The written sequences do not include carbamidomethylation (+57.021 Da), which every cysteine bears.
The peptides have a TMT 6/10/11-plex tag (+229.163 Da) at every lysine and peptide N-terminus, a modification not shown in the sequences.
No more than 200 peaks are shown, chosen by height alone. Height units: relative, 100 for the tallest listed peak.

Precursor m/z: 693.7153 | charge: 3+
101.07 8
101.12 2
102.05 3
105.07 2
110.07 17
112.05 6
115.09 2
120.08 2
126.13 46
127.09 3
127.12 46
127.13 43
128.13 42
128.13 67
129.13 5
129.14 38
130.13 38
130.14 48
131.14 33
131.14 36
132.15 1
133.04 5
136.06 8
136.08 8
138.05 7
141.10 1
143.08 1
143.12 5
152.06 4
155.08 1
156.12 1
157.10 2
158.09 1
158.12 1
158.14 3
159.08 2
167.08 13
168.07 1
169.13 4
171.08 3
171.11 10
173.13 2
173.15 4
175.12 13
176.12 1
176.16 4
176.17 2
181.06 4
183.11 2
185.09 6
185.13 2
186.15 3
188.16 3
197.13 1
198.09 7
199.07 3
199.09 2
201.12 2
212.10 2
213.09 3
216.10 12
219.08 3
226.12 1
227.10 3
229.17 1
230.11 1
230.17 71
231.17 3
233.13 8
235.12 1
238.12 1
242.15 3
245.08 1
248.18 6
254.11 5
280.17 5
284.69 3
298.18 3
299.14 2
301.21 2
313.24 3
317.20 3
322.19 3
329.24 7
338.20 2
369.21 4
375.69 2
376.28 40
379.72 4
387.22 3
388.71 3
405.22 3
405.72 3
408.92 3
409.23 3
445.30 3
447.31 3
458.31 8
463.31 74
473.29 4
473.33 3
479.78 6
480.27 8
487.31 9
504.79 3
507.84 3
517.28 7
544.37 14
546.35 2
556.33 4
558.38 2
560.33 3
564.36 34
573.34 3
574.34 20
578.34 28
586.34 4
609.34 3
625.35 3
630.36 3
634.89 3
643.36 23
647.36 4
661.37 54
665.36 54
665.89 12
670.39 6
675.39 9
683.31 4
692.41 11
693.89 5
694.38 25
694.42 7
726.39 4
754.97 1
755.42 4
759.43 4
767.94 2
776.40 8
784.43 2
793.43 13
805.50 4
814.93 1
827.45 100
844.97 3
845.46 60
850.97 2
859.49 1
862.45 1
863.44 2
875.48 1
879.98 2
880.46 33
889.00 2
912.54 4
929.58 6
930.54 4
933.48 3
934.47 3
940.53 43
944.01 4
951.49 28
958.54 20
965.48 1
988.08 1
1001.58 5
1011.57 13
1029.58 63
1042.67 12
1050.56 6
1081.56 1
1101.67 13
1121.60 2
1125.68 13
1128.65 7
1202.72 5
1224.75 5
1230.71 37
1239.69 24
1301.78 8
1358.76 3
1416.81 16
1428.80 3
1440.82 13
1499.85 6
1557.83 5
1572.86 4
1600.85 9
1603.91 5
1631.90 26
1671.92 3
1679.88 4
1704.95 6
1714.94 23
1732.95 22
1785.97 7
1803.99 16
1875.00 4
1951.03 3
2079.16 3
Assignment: VSASSPSLAVASQSDSK
Certainty: confident
Mods: only the fixed ones
Molecular formula: C82[13C]8H153N21[15N]2O32
Calculated monoisotopic mass: 2078.1261 Da
Mass error: -1.0 ppm
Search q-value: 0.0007
Source protein: Glucocorticoid receptor (NR3C1, P04150)
Species: Homo sapiens
Precursor neutral mass: 2078.124 Da
What each peak is: y1 = 376.28; y2 = 463.31; y3 = 578.34; y4 = 665.36; y5 = 793.43; y6 = 880.46; y7 = 951.49; y8 = 1050.56; y9 = 1121.60; b1 = 329.24; b3 = 487.31; b4 = 574.34; b5 = 661.37; b7 = 845.46; b8 = 958.54; b9 = 1029.58; b10 = 1128.65; y2-H2O = 445.30; y3-H2O = 560.33; y4-H2O = 647.36; y5-NH3 = 776.40; y6-H2O = 862.45; y7-H2O = 933.48; y7-NH3 = 934.47; b4-H2O = 556.33; b5-H2O = 643.36; b7-H2O = 827.45; b8-H2O = 940.53; b9-H2O = 1011.57; a4 = 546.35; a8 = 930.54; a9 = 1001.58; internal-AV-CO = 143.12; internal-SP-CO = 157.10; internal-SA = 159.08; internal-SP-H2O = 167.08; internal-AV = 171.11; internal-SL-CO = 173.13; internal-SL-H2O = 183.11; internal-SP = 185.09; internal-LA = 185.13; internal-SQ-H2O = 198.09; internal-SL = 201.12; internal-SQ = 216.10; internal-AVA = 242.15; internal-PSL-H2O = 280.17; internal-PSL = 298.18; internal-PSLA = 369.21; Q immonium = 101.07; whole tag = 230.17; reporter = 126.13; reporter = 127.12; reporter = 127.13; reporter = 128.13; reporter = 128.13; reporter = 129.13; reporter = 129.14; reporter = 130.13; reporter = 130.14; reporter = 131.14; reporter = 131.14; reporter M+1 = 132.15; internal-SQ-H2O M+1 = 199.09; whole tag M+1 = 231.17

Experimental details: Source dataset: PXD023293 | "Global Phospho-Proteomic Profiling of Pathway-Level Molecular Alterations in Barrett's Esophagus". organism=Homo sapiens. Recorded for this sample: material: esophageal biopsy; multiplexed: Barrett's esophagus, paired adjacent normal and non-Barrett's control biopsies. Enzymatic digestion was performed using trypsin. The data come from Q Exactive HF-X. Charge deconvolution was applied to those fragments whose charge was readable.